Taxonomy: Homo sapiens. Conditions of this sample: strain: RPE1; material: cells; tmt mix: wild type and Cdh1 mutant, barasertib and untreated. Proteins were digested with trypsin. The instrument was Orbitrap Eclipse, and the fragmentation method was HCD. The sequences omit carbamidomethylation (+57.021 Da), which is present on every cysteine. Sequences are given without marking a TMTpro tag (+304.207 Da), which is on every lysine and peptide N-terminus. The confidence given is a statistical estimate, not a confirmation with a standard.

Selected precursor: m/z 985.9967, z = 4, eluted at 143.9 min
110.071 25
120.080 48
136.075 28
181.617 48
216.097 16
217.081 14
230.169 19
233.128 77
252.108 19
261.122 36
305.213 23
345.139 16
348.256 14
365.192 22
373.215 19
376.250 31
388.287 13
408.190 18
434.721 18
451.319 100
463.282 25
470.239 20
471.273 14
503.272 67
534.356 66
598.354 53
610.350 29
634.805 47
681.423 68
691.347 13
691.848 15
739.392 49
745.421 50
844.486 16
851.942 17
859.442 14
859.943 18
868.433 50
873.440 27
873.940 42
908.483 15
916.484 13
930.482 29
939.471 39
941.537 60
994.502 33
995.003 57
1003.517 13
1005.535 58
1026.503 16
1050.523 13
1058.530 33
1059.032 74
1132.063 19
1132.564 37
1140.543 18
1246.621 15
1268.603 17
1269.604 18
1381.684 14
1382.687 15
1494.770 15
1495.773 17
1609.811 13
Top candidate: ASFEEASNQLINHIEQFLDTNETPYFM[+15.9949]K
Estimated probability: 99%
Next best: none found
PTMs: oxidation on M27
Molecular formula: C164[13C]14H268N38[15N]4O56S
Monoisotopic mass: 3939.9486 Da
Mass error: +2.3 ppm
Bond coverage: 20 of 27
Protein match: X-ray repair cross-complementing protein 5 (XRCC5, P13010)
Location: 607-634
Taxon: Homo sapiens
Observed mass: 3939.958 Da
Explained peaks: y1 (451.319), internal-PY-CO (233.128), b16 2+ M+1 (1059.032), y3-CH4SO (681.423), y5 2+ (503.272), y2-CH4SO (534.356), y5-CH4SO (941.537), y5 (1005.535), b15 2+ M+1 (995.003), y2 (598.354), y3 (745.421), b5 (868.433), b4 (739.392), imm F (120.080), b13 2+ M+1 (873.940), b6 (939.471), b17 2+ M+1 (1132.564), internal-PY (261.122), b16 2+ (1058.530), b15 2+ (994.502), b1 (376.250), b3 (610.350), imm Y (136.075), b13 2+ (873.440), b2 (463.282), imm H (110.071), whole tag (305.213), internal-INH (365.192), b17 2+ (1132.063), internal-NH (252.108), y3 2+ (373.215), internal-PYF (408.190), b8 (1140.543), b9 M+1 (1269.604), b11 M+1 (1495.773), b9 (1268.603), y4-CH4SO (844.486), internal-TNE (345.139), b7 (1026.503), internal-TN (216.097), y4 (908.483), b10 M+1 (1382.687), b11 (1494.770), y5-CH4SO 2+ (471.273), b10 (1381.684), a1 (348.256), internal-DT (217.081)